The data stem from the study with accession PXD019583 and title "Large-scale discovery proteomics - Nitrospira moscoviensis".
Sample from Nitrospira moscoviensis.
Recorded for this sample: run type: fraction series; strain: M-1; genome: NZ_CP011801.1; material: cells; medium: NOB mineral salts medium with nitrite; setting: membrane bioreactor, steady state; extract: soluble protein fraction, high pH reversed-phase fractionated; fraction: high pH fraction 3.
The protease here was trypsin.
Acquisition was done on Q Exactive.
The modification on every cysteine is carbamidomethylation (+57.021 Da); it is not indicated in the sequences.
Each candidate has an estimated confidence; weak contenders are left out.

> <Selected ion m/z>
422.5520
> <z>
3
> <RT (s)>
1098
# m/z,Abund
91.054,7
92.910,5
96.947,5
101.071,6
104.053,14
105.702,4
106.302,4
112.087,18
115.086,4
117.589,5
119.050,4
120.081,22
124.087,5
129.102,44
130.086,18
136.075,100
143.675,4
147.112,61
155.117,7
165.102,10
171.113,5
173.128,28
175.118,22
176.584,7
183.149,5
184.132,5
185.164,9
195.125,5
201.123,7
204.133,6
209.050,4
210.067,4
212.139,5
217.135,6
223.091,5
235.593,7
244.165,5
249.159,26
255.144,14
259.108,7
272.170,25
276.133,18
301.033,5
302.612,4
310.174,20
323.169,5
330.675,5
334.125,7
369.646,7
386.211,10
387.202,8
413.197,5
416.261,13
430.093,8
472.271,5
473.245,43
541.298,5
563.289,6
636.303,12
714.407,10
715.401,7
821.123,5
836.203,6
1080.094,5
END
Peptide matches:
#1 KTELSAYSNPR (prob. 99%)
Elemental formula: C54H88N16O19
Calculated mass: 1264.6412 Da
Mass error: -5.5 ppm
Matched intensity: 34%
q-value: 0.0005
Protein match: DNA gyrase subunit A (gyrA, A0A0K2G694)
Taxon: Nitrospira moscoviensis
Observed mass: 1264.634 Da
Order taken from the database: K1-L4, S5-A6
Fragment matches:
m/z 136.075: imm(Y)
m/z 473.245: y4
m/z 272.170: y2
m/z 175.118: y1
m/z 112.087: imm(R-NH3)
m/z 255.144: y2-NH3
m/z 636.303: y5
m/z 386.211: y3
m/z 541.298: b5-H2O
m/z 472.271: b4
m/z 212.139: b2-H2O